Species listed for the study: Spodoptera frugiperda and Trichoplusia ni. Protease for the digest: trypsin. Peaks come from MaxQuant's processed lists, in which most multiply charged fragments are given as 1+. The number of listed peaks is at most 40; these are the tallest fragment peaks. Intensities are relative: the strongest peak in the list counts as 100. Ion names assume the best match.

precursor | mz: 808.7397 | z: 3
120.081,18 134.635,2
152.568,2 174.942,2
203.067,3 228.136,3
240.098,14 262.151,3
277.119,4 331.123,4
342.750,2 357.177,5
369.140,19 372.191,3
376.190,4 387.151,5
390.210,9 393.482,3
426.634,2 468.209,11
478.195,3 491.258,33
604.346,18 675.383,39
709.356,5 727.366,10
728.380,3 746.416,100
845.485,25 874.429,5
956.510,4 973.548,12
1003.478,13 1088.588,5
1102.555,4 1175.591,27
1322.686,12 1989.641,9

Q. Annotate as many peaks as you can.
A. 120.08 -> Imm-F; 203.07 -> int(SD); 228.14 -> int(VQ); 240.10 -> b2-H2O; 262.15 -> y2; 277.12 -> int(FE); 331.12 -> int(SDQ); 357.18 -> int(QEV); 369.14 -> b3-H2O; 376.19 -> int(FEV); 387.15 -> b3; 390.21 -> y3; 468.21 -> b4-H2O; 478.20 -> int(FSDQ); 491.26 -> y4; 604.35 -> y5; 675.38 -> y6; 709.36 -> b6-H2O; 727.37 -> b6; 746.42 -> y7; 845.49 -> y8; 874.43 -> b7; 956.51 -> y9-NH3; 973.55 -> y9; 1003.48 -> b8; 1088.59 -> y10; 1102.56 -> b9; 1175.59 -> y11; 1322.69 -> y12

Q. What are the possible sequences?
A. EQEVQLFEVFSDQVAAITQSR (0.99)

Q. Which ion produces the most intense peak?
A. The annotation at m/z 746.416 is y7, which stands for the last 7 residues (AAITQSR), charge 1+.

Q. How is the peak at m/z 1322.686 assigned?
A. m/z 1322.686: y12, the last 12 residues (FSDQVAAITQSR), charge 1+.

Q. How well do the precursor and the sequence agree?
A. Calculated m/z 808.7396 implies an error of +0.2 ppm.